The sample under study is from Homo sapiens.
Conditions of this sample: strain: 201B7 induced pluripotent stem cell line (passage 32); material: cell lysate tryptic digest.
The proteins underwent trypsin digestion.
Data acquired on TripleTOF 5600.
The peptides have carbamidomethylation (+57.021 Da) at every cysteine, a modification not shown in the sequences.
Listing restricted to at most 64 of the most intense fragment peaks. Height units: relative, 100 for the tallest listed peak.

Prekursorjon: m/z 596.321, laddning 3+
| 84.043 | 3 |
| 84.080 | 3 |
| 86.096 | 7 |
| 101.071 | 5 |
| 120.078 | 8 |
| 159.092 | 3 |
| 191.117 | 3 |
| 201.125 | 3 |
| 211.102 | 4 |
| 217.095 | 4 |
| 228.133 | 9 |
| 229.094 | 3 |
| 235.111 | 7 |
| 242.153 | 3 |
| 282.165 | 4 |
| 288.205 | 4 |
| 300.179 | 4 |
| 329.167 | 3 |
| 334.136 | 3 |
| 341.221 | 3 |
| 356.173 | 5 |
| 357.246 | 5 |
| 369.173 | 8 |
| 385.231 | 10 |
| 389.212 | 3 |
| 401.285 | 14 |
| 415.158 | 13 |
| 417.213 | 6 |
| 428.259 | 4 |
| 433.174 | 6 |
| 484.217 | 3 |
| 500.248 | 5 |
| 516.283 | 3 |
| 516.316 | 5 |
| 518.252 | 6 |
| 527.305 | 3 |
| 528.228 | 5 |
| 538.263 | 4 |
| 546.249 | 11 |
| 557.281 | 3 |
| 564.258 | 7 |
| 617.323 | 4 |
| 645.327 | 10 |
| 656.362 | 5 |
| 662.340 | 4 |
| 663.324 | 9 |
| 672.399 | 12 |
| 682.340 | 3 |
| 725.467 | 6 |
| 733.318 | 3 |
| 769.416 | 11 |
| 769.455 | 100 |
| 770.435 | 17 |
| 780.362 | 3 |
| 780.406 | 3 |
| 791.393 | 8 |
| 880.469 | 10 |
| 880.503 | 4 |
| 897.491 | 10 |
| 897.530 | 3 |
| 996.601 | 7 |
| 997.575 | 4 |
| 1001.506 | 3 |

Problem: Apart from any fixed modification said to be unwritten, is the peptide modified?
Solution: Negative.

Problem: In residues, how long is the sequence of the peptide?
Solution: Residue count: 16.

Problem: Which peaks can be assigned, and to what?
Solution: 288.21 (y2 +IR), 401.29 (y3 +I), 516.32 (y4 +D), 672.40 (y6 +GV), 769.46 (y7 +P), 385.23 (y7^2), 897.53 (y8 +Q), 996.60 (y9 +V), 564.26 (b5), 663.32 (b6 +V), 791.39 (b7 +Q), 880.50 (y8-NH3), 433.17 (b4-H2O), 546.25 (b5-H2O), 645.33 (b6-H2O), 1001.51 (b9-NH3), 201.13 (internal SL), 228.13 (internal VQ), 84.04 (imm E-H2O), 86.10 (imm L/I), 101.07 (imm Q)

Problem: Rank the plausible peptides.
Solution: ESFSLVQVQPGVDIIR
Confidence: 99%
Alternatives: n/a